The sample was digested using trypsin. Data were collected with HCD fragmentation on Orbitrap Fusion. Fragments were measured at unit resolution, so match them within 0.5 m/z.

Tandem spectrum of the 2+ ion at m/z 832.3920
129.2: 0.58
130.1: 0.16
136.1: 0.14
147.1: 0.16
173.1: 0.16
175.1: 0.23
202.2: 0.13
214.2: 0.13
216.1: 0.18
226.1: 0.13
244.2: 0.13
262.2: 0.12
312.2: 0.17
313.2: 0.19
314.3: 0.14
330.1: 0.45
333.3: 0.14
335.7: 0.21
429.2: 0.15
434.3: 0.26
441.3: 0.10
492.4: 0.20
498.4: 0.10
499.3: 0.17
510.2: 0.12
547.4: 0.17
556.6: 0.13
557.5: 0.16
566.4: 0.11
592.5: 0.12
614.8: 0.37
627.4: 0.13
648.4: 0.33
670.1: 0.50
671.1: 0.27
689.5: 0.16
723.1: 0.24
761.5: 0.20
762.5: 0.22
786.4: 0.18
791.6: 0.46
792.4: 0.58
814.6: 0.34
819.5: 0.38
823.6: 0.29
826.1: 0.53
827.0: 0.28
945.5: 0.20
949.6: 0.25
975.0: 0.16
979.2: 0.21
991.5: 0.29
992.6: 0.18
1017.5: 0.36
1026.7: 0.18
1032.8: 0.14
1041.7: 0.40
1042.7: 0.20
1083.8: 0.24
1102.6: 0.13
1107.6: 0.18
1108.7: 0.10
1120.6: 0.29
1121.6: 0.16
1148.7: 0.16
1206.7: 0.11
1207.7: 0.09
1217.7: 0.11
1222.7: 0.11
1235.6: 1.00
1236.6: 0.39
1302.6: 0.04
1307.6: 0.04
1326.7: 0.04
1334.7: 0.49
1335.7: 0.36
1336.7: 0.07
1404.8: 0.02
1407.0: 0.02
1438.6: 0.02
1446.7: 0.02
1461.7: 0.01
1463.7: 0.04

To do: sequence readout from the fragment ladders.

Precursor at m/z 832.3920 and 2+, hence neutral mass 1662.769 Da.

y ions, from the C-terminus, starting at water plus a proton (19.018):
y1 175.1: +156.1 = R
y2 262.2: +87.1 = S
y3 333.3: +71.1 = A
y4 434.3: +101.0 = T
y5 547.4: +113.1 = L/I
y6 648.4: +101.0 = T
y7 761.5: +113.1 = L/I
y9 991.5: +230.0 = possibly D + D, or E + T, or M + V
y10 1120.6: +129.1 = E
y11 1235.6: +115.0 = D
y12 1334.7: +99.1 = V
Gap from the last y ion to MH+: 329.1 = a gap (residues unknown)

Here is the b series, read from the N-terminus and starting from a proton (1.007):
b2 202.2: +201.2 = possibly N + S
b3 330.1: +127.9 = K/Q
b4 429.2: +99.1 = V

That gives [gap 201.2](K/Q)VDE[gap 230.0]LTLTASR; these steps do not settle the rest. L = Leu or Ile.

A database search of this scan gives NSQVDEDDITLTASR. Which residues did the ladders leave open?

Gap 201.2 -> NS (201.075)
Gap 230.0 -> DD (230.054)
Whole peptide: calculated 1662.770 Da, measured 1662.769.

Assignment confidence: 99%
Marked peaks: {"175.1": "y1", "202.2": "b2", "244.2": "y2-H2O", "262.2": "y2", "312.2": "b3-H2O", "313.2": "b3-NH3", "330.1": "b3", "333.3": "y3", "429.2": "b4", "434.3": "y4", "547.4": "y5", "648.4": "y6", "761.5": "y7", "823.6": "precursor-H2O++", "991.5": "y9", "992.6": "y9 M+1", "1102.6": "y10-H2O", "1120.6": "y10", "1121.6": "y10 M+1", "1235.6": "y11", "1236.6": "y11 M+1", "1334.7": "y12", "1335.7": "y12 M+1", "1461.7": "a14"}